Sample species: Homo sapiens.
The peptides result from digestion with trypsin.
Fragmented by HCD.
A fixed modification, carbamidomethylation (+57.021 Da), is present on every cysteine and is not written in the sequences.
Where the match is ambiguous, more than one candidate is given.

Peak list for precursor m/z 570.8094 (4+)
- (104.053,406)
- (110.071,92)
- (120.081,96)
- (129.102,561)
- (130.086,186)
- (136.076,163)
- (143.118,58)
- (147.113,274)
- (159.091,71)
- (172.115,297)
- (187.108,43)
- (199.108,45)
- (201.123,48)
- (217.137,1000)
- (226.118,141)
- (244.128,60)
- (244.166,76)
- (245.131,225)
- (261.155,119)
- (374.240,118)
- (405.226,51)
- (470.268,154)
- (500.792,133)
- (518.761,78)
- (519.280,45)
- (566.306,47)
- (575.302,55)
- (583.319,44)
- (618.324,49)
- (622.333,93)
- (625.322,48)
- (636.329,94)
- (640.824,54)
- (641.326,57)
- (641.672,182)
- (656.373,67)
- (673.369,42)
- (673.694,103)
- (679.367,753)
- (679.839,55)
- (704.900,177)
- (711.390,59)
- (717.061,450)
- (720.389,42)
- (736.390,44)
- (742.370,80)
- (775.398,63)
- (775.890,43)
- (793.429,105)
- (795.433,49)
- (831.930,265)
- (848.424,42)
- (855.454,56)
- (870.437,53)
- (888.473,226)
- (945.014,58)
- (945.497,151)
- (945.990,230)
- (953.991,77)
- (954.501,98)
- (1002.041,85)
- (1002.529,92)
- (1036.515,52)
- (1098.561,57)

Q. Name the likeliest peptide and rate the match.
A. MLLARHSLDQDLLREDLNK, 0.99

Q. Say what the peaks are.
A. 147.113 is y1 | 261.155 is y2 | 374.240 is y3 | 500.792 is y8^2 | 622.333 is y10^2 | 736.390 is y12^2 | 641.672 is y16^3 | 679.367 is y17^3 | 717.061 is y18^3 | 245.131 is b2 | 405.226 is b7^2 | 519.280 is b9^2 | 640.824 is b11^2 | 953.991 is b16^2 | 636.329 is b16^3 | 129.102 is y1-H2O | 130.086 is y1-NH3 | 244.128 is y2-NH3 | 217.137 is a2 | 566.306 is precursor-H2O^4 | 201.123 is internal SL | 104.053 is imm. M | 110.071 is imm. H | 641.326 is b11^2 isotope | 954.501 is b16^2 isotope

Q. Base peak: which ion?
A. m/z 217.137, ion a2, the first 2 residues (ML), charge 1+, minus CO.